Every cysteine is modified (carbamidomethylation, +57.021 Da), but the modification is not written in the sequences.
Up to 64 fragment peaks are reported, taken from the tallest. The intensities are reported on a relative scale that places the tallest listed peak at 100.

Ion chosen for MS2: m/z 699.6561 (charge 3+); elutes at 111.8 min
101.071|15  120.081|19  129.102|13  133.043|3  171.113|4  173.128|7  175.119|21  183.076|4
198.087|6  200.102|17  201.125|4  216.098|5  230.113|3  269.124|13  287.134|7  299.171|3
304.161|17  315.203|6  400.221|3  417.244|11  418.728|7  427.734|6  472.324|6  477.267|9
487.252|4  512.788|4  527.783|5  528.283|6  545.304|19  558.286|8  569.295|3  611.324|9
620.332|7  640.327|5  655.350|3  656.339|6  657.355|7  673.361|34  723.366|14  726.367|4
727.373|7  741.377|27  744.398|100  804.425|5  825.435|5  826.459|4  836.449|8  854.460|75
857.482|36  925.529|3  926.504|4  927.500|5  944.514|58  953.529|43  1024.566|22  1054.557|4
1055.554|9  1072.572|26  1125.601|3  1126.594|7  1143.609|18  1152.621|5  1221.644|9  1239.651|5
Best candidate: TQLGLDDGDACFFVAGDPAK, probability 85%
Modified residues: only the fixed ones | Precursor error: -2.7 ppm | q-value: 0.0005
Matched peaks:
m/z 101.071: Imm-Q
m/z 120.081: Imm-F
m/z 129.102: y1-H2O
m/z 133.043: Imm-C(cam)
m/z 201.125: y2-NH3
m/z 230.113: b2
m/z 315.203: y3
m/z 400.221: b4
m/z 487.252: y5
m/z 558.286: y6
m/z 640.327: y7-NH3
m/z 657.355: y7
m/z 804.425: y8
Likely interfering peptide: KPEVDATLVAQSIAQQLER [z=3] - y1 175.119, y2 304.161, y3 417.244, y4 545.304, b5 569.295, y5 673.361, b7 741.377, y6 744.398, b8 854.460, y7 857.482, y8 944.514, b9 953.529, b10 1024.566, y9 1072.572, y10 1143.609, b11 1152.621, b12 1239.651

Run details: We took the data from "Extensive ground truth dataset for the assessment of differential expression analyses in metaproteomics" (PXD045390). Digested with trypsin. Fragmentation: HCD; instrument: Orbitrap Exploris 480.